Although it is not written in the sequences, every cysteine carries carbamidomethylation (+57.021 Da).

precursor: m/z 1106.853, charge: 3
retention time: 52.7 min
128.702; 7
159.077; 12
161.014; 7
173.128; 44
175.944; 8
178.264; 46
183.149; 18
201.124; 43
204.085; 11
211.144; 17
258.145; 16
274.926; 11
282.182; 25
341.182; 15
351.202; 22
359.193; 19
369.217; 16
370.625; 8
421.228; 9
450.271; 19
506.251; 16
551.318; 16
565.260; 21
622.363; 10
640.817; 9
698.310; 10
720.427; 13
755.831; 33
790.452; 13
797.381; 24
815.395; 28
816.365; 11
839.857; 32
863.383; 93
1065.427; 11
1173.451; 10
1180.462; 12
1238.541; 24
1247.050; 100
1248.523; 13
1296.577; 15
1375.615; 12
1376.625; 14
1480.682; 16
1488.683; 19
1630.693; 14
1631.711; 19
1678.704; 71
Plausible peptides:
1) TVGTPIASVPGSTNTGTVPGSEKDSDPMETEEK - strong
Modified residues: none
Calculated monoisotopic mass: 3317.5457 Da
Share of listed intensity explained: 61%
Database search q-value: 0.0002
Protein: 26S proteasome non-ATPase regulatory subunit 1 (Psmd1, Q3TXS7)
Position in protein: 270-302
What each peak is: 159.077 (int. GT), 173.128 (a2), 183.149 (int. PI-CO), 201.124 (b2), 211.144 (int. PI), 258.145 (b3), 282.182 (int. PIA), 341.182 (b4-H2O), 359.193 (b4), 506.251 (y4), 551.318 (b6-H2O), 622.363 (b7-H2O), 839.857 (y15++), 863.383 (y7), 1065.427 (y9), 1180.462 (y10), 1238.541 (y24-NH3++), 1247.050 (y24++), 1296.577 (y25++), 1375.615 (y27++), 1480.682 (y29++), 1678.704 (y15)

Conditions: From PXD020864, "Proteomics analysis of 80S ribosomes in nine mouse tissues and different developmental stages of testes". Sampled organism(s): Mus musculus. Conditions of this sample: material: kidney; time: adult; extract: 80S ribosome (monosome) proteins. Digestion enzyme: trypsin. These are HCD spectra acquired on Orbitrap Fusion Lumos.